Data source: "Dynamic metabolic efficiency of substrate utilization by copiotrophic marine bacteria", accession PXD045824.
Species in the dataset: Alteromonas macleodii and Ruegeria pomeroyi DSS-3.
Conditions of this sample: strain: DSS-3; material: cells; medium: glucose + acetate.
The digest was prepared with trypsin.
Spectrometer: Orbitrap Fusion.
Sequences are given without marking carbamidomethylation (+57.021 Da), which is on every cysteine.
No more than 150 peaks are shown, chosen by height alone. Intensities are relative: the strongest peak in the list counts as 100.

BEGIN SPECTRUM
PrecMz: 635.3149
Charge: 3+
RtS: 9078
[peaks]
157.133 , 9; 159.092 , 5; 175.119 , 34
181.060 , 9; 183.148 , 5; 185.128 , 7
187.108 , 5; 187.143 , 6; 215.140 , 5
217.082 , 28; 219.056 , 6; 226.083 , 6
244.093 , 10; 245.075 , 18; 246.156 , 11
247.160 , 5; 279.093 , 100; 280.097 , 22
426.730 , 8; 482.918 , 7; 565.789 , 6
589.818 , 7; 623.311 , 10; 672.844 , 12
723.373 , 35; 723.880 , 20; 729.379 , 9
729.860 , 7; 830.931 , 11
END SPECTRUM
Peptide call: DETTIVDGAGEKAEIEAR
Confidence in the match: strong
Alternative assignments: nothing close
Modified residues: none | Elemental formula: C78H130N22O33 | Theoretical neutral mass: 1902.9171 Da | Precursor error: +3.0 ppm | Share of listed intensity explained: 33% | Backbone bonds with an ion: 7 of 17 | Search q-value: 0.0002 | Precursor neutral mass: 1902.923 Da
Assignments: {"175.119": "y1 +R", "246.156": "y2 +A", "565.789": "y11++", "623.311": "y12++ +D", "672.844": "y13++ +V", "729.379": "y14++ +I", "245.075": "b2 +DE", "217.082": "a2", "244.093": "int(DGA)"}